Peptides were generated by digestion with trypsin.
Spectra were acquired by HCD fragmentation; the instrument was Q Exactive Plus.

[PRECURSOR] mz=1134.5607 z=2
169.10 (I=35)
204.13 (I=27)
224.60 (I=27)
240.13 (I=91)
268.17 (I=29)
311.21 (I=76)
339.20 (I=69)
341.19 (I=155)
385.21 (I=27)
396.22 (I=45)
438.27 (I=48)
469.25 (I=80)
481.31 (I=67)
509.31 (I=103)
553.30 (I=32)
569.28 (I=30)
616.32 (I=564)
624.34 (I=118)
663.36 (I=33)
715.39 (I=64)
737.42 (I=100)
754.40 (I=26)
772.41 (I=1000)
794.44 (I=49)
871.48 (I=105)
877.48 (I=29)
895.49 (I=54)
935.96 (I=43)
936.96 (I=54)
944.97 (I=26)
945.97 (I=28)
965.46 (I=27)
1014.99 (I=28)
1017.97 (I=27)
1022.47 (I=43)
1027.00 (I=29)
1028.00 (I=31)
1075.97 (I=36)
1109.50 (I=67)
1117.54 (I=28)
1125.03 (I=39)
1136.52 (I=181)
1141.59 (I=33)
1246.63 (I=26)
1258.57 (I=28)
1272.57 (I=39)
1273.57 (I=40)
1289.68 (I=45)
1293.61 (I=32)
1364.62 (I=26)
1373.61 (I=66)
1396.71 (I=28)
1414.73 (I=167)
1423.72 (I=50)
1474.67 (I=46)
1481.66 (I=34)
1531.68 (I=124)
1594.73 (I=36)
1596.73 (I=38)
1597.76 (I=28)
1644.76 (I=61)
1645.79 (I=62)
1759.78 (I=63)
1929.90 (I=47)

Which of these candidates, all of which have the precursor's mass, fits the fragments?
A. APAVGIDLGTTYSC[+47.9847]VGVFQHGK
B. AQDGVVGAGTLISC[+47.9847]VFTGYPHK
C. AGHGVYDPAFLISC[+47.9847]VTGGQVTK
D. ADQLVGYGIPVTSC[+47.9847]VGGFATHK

A, namely APAVGIDLGTTYSC[+47.9847]VGVFQHGK.

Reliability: strong
Explained peaks: b2 (169.10), y2 (204.13), b3 (240.13), PAV internal (268.17), a4 (311.21), b4 (339.20), y3 (341.19), VGID internal (385.21), b5 (396.22), PAVGI internal (438.27), y4 (469.25), a6 (481.31), b6 (509.31), PAVGID internal (553.30), y5 (616.32), b7 (624.34), y6 (715.39), b8 (737.42), y7 (772.41), b9 (794.44), y8 (871.48), b10-H2O (877.48), b10 (895.49), y18^2 (965.46), y19^2 (1014.99), y9 (1022.47), y10 (1109.50), b12-H2O (1141.59), b13 (1246.63), y11 (1272.57), y11 M+1 (1273.57), y12 (1373.61), y13 (1474.67), y14 (1531.68), y15 (1644.76), y18 (1929.90)